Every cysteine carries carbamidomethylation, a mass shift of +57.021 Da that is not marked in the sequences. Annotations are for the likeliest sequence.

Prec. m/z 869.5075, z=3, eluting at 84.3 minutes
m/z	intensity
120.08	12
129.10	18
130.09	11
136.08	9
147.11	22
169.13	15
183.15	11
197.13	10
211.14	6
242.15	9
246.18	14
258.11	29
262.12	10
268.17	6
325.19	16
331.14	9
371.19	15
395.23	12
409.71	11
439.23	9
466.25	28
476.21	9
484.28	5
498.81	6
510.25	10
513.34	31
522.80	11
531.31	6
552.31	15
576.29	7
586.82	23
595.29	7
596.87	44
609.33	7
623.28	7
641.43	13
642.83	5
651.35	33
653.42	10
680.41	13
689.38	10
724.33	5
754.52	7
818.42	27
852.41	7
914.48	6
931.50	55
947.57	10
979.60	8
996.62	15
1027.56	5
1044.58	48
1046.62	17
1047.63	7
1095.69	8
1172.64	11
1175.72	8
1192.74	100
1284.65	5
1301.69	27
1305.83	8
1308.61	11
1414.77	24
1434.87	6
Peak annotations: 129.10 [y1-H2O], 130.09 [y1-NH3], 147.11 [y1], 169.13 [int. PV-CO], 183.15 [a2], 197.13 [int. PV], 211.14 [b2], 242.15 [int. IQ], 246.18 [y2], 258.11 [int. QE], 268.17 [int. PAV], 325.19 [b3], 371.19 [int. IQE], 409.71 [b7^2], 439.23 [int. PVQN], 466.25 [b8^2], 484.28 [int. ELIQ], 498.81 [y9^2], 513.34 [y5], 522.80 [b9^2], 552.31 [int. PVQNL], 576.29 [b5], 586.82 [b10^2], 596.87 [y11^2], 641.43 [y6], 642.83 [b11-NH3^2], 651.35 [b11^2], 653.42 [y12^2], 680.41 [int. PVQNLK], 689.38 [b6], 754.52 [y7], 818.42 [b7], 914.48 [b8-NH3], 931.50 [b8], 979.60 [y9-NH3], 996.62 [y9], 1027.56 [b9-NH3], 1044.58 [b9], 1095.69 [y10], 1172.64 [b10], 1175.72 [y11-NH3], 1192.74 [y11], 1284.65 [b11-NH3], 1301.69 [b11], 1305.83 [y12], 1414.77 [b12], 1434.87 [y13]
Putative peptide: PINHNLELIQELPVQNLKPAVVK
Estimated probability: 99%
Calculated monoisotopic mass: 2605.4956 Da
Mass error: +2.0 ppm
Share of listed intensity explained: 84%
Cleavages seen: 17 of 22
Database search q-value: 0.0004

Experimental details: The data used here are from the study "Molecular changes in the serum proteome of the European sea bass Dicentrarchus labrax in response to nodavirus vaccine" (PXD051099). Organism: Dicentrarchus labrax. The sample: material: blood serum. Enzyme used for proteolysis: trypsin. Spectra from Orbitrap Exploris 480.